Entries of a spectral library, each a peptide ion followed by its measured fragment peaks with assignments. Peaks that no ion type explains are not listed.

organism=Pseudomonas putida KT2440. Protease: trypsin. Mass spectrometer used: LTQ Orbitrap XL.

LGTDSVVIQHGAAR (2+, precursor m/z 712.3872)
    175.119,144 y1
    374.217,253 y4
    387.188,100 b4
    511.273,388 y5
    519.297,44 y10 2+
    555.277,132 b6-H2O
    627.332,45 y12 2+
    639.333,544 y6
    655.847,47 y13 2+
    703.380,204 precursor-H2O 2+
    752.415,817 y7
    851.486,999 y8
    950.552,155 y9
    1037.585,159 y10
How sure: almost certain, 99%